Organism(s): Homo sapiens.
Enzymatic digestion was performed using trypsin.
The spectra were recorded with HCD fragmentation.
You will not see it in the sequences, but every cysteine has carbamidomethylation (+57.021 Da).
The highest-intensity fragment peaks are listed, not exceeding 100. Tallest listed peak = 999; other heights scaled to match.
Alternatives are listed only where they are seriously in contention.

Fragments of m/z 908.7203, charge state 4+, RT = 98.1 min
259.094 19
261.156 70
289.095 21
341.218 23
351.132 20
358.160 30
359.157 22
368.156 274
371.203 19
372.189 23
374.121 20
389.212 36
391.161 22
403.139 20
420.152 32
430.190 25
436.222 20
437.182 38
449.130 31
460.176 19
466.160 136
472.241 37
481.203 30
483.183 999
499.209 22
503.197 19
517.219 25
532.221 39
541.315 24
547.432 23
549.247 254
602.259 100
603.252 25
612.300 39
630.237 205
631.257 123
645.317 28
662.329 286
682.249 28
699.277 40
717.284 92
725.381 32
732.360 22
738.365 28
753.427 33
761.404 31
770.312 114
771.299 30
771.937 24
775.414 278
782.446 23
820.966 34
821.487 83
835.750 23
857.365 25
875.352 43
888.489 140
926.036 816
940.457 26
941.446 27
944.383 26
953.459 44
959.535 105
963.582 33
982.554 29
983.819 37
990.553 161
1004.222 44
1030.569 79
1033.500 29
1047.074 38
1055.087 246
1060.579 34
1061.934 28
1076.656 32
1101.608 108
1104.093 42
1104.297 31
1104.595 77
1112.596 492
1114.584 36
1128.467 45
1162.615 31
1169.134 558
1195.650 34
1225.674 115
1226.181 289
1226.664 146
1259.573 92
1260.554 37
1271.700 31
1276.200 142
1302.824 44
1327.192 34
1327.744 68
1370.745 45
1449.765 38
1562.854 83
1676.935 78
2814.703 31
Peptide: QQQDFSASSTTILDEEPIVNRGLAAALLLCQNK as its M+1 isotope
How sure: high
Mods: only the fixed ones | Molecular formula: C155H256N44O54S | Theoretical neutral mass: 3629.8359 Da | Intensity explained: 66% | Protein match: U4/U6.U5 tri-snRNP-associated protein 1 (SART1, O43290) | Taxon: Homo sapiens | Precursor neutral mass: 3630.852 Da (M+1 peak) | Residues the ladder does not order: Q1-T10, P17-I18, V19-L23, N32-K33
Assigned peaks: 259.094 is int. EE, 261.156 is y(2), 289.095 is int. CQ, 358.160 is int. LDE, 368.156 is b(3)-NH3, 371.203 is y(3)-H2O, 372.189 is y(3)-NH3, 374.121 is int. DEE, 389.212 is y(3), 391.161 is int. QDF, 403.139 is int. CQN, 483.183 is b(4)-NH3, 532.221 is y(4)-NH3, 549.247 is y(4), 662.329 is y(5), 717.284 is b(6)-NH3, 775.414 is y(6), 820.966 is y(15)^2, 875.352 is b(8)-NH3, 888.489 is y(7), 926.036 is y(17)^2, 959.535 is y(8), 990.553 is y(18)^2, 1030.569 is y(9), 1055.087 is y(19)^2, 1101.608 is y(10), 1112.596 is y(20)^2, 1169.134 is y(21)^2, 1225.674 is y(22)^2, 1226.181 is y(22)^2 M+1, 1276.200 is y(23)^2